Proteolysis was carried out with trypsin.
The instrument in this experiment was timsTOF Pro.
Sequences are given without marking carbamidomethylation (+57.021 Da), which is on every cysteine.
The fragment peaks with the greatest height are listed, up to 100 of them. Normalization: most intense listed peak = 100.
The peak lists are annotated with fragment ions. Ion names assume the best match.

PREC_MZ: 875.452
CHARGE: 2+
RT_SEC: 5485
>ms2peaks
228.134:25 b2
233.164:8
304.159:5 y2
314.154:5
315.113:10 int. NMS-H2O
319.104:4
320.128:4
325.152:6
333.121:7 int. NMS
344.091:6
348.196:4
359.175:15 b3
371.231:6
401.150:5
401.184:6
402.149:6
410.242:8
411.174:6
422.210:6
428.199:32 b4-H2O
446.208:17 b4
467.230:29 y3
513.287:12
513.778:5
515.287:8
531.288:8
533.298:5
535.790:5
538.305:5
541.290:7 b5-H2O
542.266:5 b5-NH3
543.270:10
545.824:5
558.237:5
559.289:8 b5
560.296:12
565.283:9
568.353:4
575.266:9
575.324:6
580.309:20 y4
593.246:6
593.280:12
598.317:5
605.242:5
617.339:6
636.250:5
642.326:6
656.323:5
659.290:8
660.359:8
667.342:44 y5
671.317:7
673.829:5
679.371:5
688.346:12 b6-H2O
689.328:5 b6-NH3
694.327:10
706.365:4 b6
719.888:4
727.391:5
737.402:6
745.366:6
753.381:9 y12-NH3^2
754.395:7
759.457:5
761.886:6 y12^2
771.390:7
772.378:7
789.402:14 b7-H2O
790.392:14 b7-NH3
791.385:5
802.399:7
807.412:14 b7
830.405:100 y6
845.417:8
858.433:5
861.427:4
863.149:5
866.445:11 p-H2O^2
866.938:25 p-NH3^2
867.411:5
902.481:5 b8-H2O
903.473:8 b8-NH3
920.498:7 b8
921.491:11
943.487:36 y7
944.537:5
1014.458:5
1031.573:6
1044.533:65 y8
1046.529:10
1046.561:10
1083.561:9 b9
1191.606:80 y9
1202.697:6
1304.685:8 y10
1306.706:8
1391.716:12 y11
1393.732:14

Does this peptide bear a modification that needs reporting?
None.

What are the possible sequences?
INMSLFTLYSLYER
Probability correct: 99%
Alternative assignments: none

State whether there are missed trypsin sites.
None present.

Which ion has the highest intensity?
The peak at m/z 830.405 comes from y6, that is, the last 6 residues (YSLYER), charge 1+.